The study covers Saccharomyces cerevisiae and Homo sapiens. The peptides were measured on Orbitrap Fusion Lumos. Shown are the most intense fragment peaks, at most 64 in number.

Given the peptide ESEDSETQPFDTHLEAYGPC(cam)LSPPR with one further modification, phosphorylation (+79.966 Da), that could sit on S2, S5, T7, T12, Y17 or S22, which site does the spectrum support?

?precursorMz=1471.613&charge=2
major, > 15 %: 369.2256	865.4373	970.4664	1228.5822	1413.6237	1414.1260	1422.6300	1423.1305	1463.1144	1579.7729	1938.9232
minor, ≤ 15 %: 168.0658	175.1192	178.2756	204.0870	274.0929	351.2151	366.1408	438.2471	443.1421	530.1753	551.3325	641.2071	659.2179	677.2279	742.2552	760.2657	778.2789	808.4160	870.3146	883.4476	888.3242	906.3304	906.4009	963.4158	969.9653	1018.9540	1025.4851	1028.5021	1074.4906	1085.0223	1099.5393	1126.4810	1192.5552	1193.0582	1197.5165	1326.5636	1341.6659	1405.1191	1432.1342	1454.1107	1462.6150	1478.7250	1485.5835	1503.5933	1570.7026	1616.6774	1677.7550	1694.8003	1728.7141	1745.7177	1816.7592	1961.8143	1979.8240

Modification site S22, peptide ESEDSETQPFDTHLEAYGPC(cam)LS(ph)PPR. Modification at S22 explains y(7) at 906.4009, y(8) at 963.4158 and b(17) at 1979.8240; modification at Y17 does not. When tested against y(8) at 963.4158, y(9) at 1126.4810 and y(10) at 1197.5165, the placement at S22 holds and the placement at T12 does not. The ions y(8) at 963.4158, y(9) at 1126.4810 and y(10) at 1197.5165 fit S22 and not T7.

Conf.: 0.99
Identified fragments: y(1) = 175.1192; y(3)-H2O = 351.2151; y(3) = 369.2256; y(4)-H3PO4 = 438.2471; b(4)-H2O = 443.1421; b(5)-H2O = 530.1753; y(5)-H3PO4 = 551.3325; b(6)-H2O = 659.2179; b(6) = 677.2279; b(7)-H2O = 760.2657; b(7) = 778.2789; y(7)-H3PO4 = 808.4160; y(8)-H3PO4 = 865.4373; b(8)-H2O = 888.3242; b(8) = 906.3304; y(7) = 906.4009; y(8) = 963.4158; y(17)-H3PO4^2 = 969.9653; y(17)-H3PO4^2 isotope = 970.4664; y(9)-H3PO4 = 1028.5021; y(10)-H3PO4 = 1099.5393; y(9) = 1126.4810; y(21)-H3PO4^2 = 1192.5552; y(21)-H3PO4^2 isotope = 1193.0582; y(10) = 1197.5165; y(11)-H3PO4 = 1228.5822; y(11) = 1326.5636; y(12)-H3PO4 = 1341.6659; parent-H3PO4^2 = 1422.6300; parent-H3PO4^2 isotope = 1423.1305; parent-H2O^2 = 1462.6150; parent-NH3^2 = 1463.1144; y(13)-H3PO4 = 1478.7250; b(13)-H2O = 1485.5835; b(13) = 1503.5933; y(14)-H3PO4 = 1579.7729; b(14) = 1616.6774; y(14) = 1677.7550; y(15)-H3PO4 = 1694.8003; b(15) = 1745.7177; b(16) = 1816.7592; y(17)-H3PO4 = 1938.9232; b(17)-H2O = 1961.8143; b(17) = 1979.8240